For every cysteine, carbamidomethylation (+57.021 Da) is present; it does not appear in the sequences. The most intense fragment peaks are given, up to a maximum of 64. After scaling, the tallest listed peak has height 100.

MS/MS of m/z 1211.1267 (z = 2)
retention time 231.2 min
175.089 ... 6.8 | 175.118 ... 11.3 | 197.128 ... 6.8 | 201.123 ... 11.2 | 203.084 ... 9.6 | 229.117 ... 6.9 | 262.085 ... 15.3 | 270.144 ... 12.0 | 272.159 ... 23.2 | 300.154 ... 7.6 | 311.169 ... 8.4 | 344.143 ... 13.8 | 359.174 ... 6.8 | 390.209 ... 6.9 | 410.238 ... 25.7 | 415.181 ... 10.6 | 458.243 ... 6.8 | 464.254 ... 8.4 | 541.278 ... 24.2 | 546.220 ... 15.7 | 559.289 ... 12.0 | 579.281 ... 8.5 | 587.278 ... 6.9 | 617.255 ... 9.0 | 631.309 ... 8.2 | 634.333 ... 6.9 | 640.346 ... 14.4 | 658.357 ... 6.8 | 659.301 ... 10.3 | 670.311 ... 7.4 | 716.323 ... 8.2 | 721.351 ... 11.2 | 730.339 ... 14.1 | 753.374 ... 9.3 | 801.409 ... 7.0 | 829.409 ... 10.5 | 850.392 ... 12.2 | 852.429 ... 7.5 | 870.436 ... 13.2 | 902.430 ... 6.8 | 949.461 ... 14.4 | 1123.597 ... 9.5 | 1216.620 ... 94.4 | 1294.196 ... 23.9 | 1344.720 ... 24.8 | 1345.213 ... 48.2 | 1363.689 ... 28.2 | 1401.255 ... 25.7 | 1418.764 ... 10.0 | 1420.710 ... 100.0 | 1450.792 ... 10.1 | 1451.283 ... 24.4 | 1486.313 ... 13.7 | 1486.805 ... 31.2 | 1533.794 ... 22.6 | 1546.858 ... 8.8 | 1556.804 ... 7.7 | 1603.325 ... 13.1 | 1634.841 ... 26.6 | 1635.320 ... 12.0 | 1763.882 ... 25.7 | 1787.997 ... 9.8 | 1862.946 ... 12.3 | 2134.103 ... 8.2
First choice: SIAVGMVETLGFPAVVEAADSMVK (prob. 99%)
Chemical formula: C107H177N25O34S2
Error: +2.4 ppm
Share of listed intensity explained: 50%
Cleavages seen: 14 of 23
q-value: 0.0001
Measured neutral mass: 2420.239 Da
Order not fixed by the main ion series: S1-I2, V4-M6, P13-V15, S21-K24
Identified fragments:
175.089 ... 6.8 (n/a) | 175.118 ... 11.3 (n/a) | 197.128 ... 6.8 (n/a) | 201.123 ... 11.2 (b2) | 203.084 ... 9.6 (n/a) | 229.117 ... 6.9 (internal VE) | 262.085 ... 15.3 (n/a) | 270.144 ... 12.0 (n/a) | 272.159 ... 23.2 (b3) | 300.154 ... 7.6 (internal VEA) | 311.169 ... 8.4 (n/a) | 344.143 ... 13.8 (n/a) | 359.174 ... 6.8 (internal AVGM) | 390.209 ... 6.9 (n/a) | 410.238 ... 25.7 (b5-H2O) | 415.181 ... 10.6 (n/a) | 458.243 ... 6.8 (n/a) | 464.254 ... 8.4 (y4) | 541.278 ... 24.2 (b6-H2O) | 546.220 ... 15.7 (n/a) | 559.289 ... 12.0 (b6) | 579.281 ... 8.5 (y5) | 587.278 ... 6.9 (n/a) | 617.255 ... 9.0 (n/a) | 631.309 ... 8.2 (n/a) | 634.333 ... 6.9 (n/a) | 640.346 ... 14.4 (b7-H2O) | 658.357 ... 6.8 (b7) | 659.301 ... 10.3 (n/a) | 670.311 ... 7.4 (n/a) | 716.323 ... 8.2 (n/a) | 721.351 ... 11.2 (y7) | 730.339 ... 14.1 (n/a) | 753.374 ... 9.3 (n/a) | 801.409 ... 7.0 (n/a) | 829.409 ... 10.5 (n/a) | 850.392 ... 12.2 (y8) | 852.429 ... 7.5 (n/a) | 870.436 ... 13.2 (b9-H2O) | 902.430 ... 6.8 (n/a) | 949.461 ... 14.4 (y9) | 1123.597 ... 9.5 (n/a) | 1216.620 ... 94.4 (y12) | 1294.196 ... 23.9 (n/a) | 1344.720 ... 24.8 (n/a) | 1345.213 ... 48.2 (n/a) | 1363.689 ... 28.2 (y13) | 1401.255 ... 25.7 (n/a) | 1418.764 ... 10.0 (n/a) | 1420.710 ... 100.0 (y14) | 1450.792 ... 10.1 (n/a) | 1451.283 ... 24.4 (n/a) | 1486.313 ... 13.7 (n/a) | 1486.805 ... 31.2 (n/a) | 1533.794 ... 22.6 (y15) | 1546.858 ... 8.8 (n/a) | 1556.804 ... 7.7 (n/a) | 1603.325 ... 13.1 (n/a) | 1634.841 ... 26.6 (y16) | 1635.320 ... 12.0 (n/a) | 1763.882 ... 25.7 (y17) | 1787.997 ... 9.8 (n/a) | 1862.946 ... 12.3 (y18) | 2134.103 ... 8.2 (n/a)

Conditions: Recorded for this sample: organism: cyanobacterial consortium (Candidatus Phormidium alkaliphilum with heterotrophic bacteria); material: cell pellet; treatment: 13C-bicarbonate (2% 13C); setting: stirred photobioreactor, 16:8 h light:dark. Digestion was done with trypsin. Measured on Q Exactive (HCD).